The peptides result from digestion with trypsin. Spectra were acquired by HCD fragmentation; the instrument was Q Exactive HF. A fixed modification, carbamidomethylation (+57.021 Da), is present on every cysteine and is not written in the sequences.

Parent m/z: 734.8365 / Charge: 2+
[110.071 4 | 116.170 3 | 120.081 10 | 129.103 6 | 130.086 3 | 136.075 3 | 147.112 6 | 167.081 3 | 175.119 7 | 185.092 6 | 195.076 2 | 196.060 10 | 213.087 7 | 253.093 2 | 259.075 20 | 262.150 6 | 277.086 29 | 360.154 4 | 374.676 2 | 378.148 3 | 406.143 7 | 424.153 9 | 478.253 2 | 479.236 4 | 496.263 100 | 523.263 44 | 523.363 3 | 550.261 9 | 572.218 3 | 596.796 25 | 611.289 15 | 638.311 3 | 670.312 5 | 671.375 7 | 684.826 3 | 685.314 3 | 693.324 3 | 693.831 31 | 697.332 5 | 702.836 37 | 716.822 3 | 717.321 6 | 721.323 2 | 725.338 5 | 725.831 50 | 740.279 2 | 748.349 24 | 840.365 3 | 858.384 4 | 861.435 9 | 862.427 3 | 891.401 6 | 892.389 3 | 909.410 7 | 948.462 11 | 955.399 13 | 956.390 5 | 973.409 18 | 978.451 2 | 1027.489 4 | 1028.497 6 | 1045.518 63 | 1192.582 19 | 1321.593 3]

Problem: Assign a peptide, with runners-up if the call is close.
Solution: EM[Oxidation]FPSLHDPHSR
Estimated confidence: very high, 99%

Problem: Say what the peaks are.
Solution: 496.263 is y4, 1045.518 is y9, 725.831 is prec-H2O++, 523.263 is y9++, 702.836 is prec-CH4SO++, 277.086 is b2, 596.796 is y10++, 748.349 is y6, 259.075 is b2-H2O, 1192.582 is y10, 973.409 is b8, 611.289 is y5, 955.399 is b8-H2O, 948.462 is y8, 120.081 is imm F, 424.153 is b3, 550.261 is int PSLHD, 861.435 is y7, 175.119 is y1, 213.087 is b2-CH4SO, 909.410 is b8-CH4SO, 406.143 is b3-H2O, 262.150 is y2, 1028.497 is y9-NH3, 185.092 is int PS, 670.312 is y11++, 479.236 is y4-NH3, 360.154 is b3-CH4SO, 110.071 is imm H, 858.384 is b7, 840.365 is b7-H2O, 167.081 is int PS-H2O, 693.324 is a6, 638.311 is y11-CH4SO++, 721.323 is b6, 374.676 is y6++, 253.093 is int HD, 478.253 is y4-H2O

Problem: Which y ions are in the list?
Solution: y1, y2, y4, y5, y6, y7, y8, y9, y10 and y11.

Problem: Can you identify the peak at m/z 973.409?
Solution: The signal at m/z 973.409 corresponds to b8, namely the first 8 residues (EMFPSLHD), charge 1+.

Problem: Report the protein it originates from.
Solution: Dolichyl-phosphate beta-glucosyltransferase (F2P81_009034, A0A6A4T3F1), residues 56 to 67; the same sequence is also encoded elsewhere (other genes: 2).